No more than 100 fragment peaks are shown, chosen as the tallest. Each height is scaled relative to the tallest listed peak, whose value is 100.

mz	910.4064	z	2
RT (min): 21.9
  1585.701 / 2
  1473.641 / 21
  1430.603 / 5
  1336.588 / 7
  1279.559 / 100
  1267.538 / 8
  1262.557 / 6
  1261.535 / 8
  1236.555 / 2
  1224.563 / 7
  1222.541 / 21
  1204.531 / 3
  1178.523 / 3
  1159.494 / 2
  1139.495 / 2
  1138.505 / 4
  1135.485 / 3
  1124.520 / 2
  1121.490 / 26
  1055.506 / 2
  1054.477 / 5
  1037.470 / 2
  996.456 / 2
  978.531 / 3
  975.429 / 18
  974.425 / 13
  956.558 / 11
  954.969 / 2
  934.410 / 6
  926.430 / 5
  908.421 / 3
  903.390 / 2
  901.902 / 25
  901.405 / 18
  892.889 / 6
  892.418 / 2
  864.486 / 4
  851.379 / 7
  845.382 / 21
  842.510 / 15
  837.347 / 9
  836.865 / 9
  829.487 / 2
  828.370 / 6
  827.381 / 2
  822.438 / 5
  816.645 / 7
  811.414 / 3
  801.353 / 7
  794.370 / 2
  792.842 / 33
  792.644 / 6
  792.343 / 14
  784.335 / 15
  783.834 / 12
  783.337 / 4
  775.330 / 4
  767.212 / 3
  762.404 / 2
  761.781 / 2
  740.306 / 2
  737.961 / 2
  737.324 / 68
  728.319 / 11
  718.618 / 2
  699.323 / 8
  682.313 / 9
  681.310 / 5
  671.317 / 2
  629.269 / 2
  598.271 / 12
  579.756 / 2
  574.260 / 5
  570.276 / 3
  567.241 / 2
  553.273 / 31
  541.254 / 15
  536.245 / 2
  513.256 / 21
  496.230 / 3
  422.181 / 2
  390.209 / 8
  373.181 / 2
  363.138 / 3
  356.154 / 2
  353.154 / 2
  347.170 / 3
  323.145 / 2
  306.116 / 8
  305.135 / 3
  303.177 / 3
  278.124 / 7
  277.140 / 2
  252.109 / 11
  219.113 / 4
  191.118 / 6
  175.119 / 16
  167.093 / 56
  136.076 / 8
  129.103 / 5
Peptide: FAQH[+57.0215]GTFEYEYSQR, good, 90%
Modifications: carbamidomethylation on H4 | Formula: C82H110N22O26 | Precursor error: +1.1 ppm | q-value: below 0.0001 | Protein: Splicing factor, proline- and glutamine-rich (SFPQ, P23246) | Location: 480-493 | Measured neutral mass: 1818.798 Da | Residues whose order the peaks leave open: none
Peaks accounted for: 136.076 imm. Y, 175.119 y_1, 191.118 a_2, 219.113 b_2, 252.109 internal-H[+57.0215]G, 303.177 y_2, 323.145 internal-QH[+57.0215], 347.170 b_3, 373.181 y_3-NH3, 390.209 y_3, 513.256 a_4, 536.245 y_4-NH3, 541.254 b_4, 553.273 y_4, 570.276 a_5, 598.271 b_5, 681.310 b_6-H2O, 682.313 y_5, 699.323 b_6, 728.319 y_11-H2O++, 737.324 y_11++, 792.343 y_12-H2O++, 792.842 y_12-NH3++, 801.353 y_12++, 827.381 y_6-H2O, 828.370 b_7-H2O, 836.865 y_13++, 845.382 y_6, 901.405 prec-H2O++, 901.902 prec-NH3++, 974.425 y_7, 975.429 b_8, 1121.490 y_8, 1138.505 b_9, 1204.531 y_9-H2O, 1222.541 y_9, 1261.535 y_10-H2O, 1267.538 b_10, 1279.559 y_10, 1430.603 b_11, 1473.641 y_11

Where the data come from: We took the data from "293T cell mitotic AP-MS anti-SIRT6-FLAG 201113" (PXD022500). Sample: Homo sapiens. Conditions of this sample: strain: HEK293T; material: cells; treatment: paclitaxel (mitotic arrest); time: mitosis; medium: DMEM with 10% fetal bovine serum; extract: anti-FLAG immunoprecipitation, in-gel digest. Proteins were digested with trypsin. Note that the data were acquired on Q Exactive HF with HCD fragmentation.